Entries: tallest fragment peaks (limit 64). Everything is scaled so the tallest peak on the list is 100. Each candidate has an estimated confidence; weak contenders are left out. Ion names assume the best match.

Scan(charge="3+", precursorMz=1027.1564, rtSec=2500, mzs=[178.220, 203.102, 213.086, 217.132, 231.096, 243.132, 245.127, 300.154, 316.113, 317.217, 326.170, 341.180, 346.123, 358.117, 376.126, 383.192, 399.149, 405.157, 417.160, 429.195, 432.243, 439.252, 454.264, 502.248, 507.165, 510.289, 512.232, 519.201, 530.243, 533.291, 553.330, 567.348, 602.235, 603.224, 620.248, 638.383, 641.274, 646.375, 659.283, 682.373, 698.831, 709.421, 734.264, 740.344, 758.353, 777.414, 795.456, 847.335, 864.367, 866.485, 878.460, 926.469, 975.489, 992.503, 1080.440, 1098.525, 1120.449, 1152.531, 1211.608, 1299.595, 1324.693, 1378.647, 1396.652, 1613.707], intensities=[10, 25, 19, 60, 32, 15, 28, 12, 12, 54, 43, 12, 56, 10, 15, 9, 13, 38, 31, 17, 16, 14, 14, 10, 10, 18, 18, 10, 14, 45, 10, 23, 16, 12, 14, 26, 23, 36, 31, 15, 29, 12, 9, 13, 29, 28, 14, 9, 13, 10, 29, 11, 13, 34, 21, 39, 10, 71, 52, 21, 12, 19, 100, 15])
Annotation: y3 +GIK = 317.217; y4 +D = 432.243; y5 +T = 533.291; y6 +L = 646.375; y7 +M = 777.414; y8 +T = 878.460; y9 +N = 992.503; y10 +C(+57.02) = 1152.531; y11 +F = 1299.595; y12 +P = 1396.652; y12(2+) = 698.831; y14 +GC(+57.02) = 1613.707; b2 +TE = 231.096; b3 +D = 346.123; b4 +A = 417.160; b5 +L = 530.243; b6 +E = 659.283; b7 +V = 758.353; b10 +KPD = 1098.525; b11 +I = 1211.608; b12 +I = 1324.693; y12-18 = 1378.647; b2-18 = 213.086; b4-18 = 399.149; b5-18 = 512.232; b6-18 = 641.274; b7-18 = 740.344; a2 = 203.102; a5 = 502.248; internal PF-28 = 217.132; internal LE = 243.132; internal PF = 245.127; internal DAL = 300.154; internal EDA = 316.113; internal PDI = 326.170; internal KPD = 341.180; internal C(+57.02)NT-18 = 358.117; internal C(+57.02)NT = 376.126; internal C(+57.02)PF = 405.157; internal EDAL = 429.195; internal PDII = 439.252; internal EVKP = 454.264; internal C(+57.02)NTM = 507.165; internal PDIIA = 510.289; internal PFC(+57.02)N = 519.201; internal PFC(+57.02)NT = 620.248
Sequences that fit:
1) TEDALEVKPDIIAAGC(+57.02)PFC(+57.02)NTMLTDGIK	0.99
Mods: carbamidomethylation on C16 and carbamidomethylation on C19
Formula: C132H215N33O45S3
Calculated mass: 3078.4712 Da
Explained intensity: 84%
From protein: Cysteine-rich domain-containing protein (Fjoh_4582, A5FB44)
Residues: 213-240
Species: Flavobacterium johnsoniae
Measured neutral mass: 3078.447 Da

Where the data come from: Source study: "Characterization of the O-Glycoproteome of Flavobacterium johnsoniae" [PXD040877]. The biological material was derived from Flavobacterium johnsoniae UW101. Recorded for this sample: strain: UW101; material: soluble fraction; extract: SDS-PAGE gel bands, trypsin digest. Cleaved with trypsin. Data were collected on Orbitrap Fusion Lumos.